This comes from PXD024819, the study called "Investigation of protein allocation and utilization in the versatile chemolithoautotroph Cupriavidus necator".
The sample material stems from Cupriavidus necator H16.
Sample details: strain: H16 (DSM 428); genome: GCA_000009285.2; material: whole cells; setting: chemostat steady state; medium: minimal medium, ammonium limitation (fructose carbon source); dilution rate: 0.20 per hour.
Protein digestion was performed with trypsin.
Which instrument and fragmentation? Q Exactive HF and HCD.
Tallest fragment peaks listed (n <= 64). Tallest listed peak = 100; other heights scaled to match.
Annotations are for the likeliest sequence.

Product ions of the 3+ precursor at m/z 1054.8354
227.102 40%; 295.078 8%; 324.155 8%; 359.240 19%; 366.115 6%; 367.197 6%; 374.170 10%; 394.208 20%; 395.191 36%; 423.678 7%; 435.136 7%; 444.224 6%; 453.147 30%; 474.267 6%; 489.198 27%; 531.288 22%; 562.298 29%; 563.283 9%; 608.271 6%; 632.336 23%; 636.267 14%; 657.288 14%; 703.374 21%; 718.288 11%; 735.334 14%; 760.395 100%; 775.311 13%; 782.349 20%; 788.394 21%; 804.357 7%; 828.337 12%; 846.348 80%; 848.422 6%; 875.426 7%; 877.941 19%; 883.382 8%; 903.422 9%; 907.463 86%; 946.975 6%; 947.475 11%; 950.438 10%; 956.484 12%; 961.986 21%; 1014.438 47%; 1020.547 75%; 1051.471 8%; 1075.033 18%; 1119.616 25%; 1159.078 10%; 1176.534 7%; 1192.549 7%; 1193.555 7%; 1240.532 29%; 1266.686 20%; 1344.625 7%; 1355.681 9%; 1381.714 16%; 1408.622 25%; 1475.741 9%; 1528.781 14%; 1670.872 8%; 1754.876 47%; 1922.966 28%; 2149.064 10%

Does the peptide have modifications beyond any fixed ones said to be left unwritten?
Yep: oxidation on M1 and oxidation on M2.

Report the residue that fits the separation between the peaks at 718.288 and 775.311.
For a gap of 57.023, the match is glycine (G), with residue mass 57.021.

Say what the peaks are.
359.240 = y3 +LAR; 474.267 = y4 +D; 531.288 = y5 +G; 632.336 = y6 +T; 703.374 = y7 +A; 760.395 = y8 +G; 907.463 = y9 +F; 1020.547 = y10 +L; 1119.616 = y11 +V; 1266.686 = y12 +F; 1381.714 = y13 +D; 1528.781 = y14 +F; 1754.876 = y16 +PE; 877.941 = y16(2+); 1922.966 = y18 +PA; 961.986 = y18(2+); 2149.064 = y20 +PE; 1075.033 = y20(2+); 1159.078 = y22(2+) +PA; 1355.681 = y27(2+); 295.078 = b2 +M(ox)M(ox); 366.115 = b3 +A; 453.147 = b4 +S; 718.288 = b7 +PPA; 775.311 = b8 +G; 846.348 = b9 +A; 1014.438 = b11 +PA; 1240.532 = b13 +PE; 1408.622 = b15 +PA; 435.136 = b4-H2O; 782.349 = b9-CH4SO; 828.337 = b9-H2O; 950.438 = b11-CH4SO; 1176.534 = b13-CH4SO; 1344.625 = b15-CH4SO; 227.102 = int(PE); 324.155 = int(PEP); 374.170 = int(PEF); 394.208 = int(PPAGA); 395.191 = int(PAPE); 489.198 = int(PEFD); 563.283 = int(PAPEPA); 636.267 = int(PEFDF); 657.288 = int(PAPEFD); 735.334 = int(PEFDFV)

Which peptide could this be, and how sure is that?
M(ox)M(ox)ASPPAGAPAPEPAPEFDFVLFGATGDLAR
ID confidence: 99%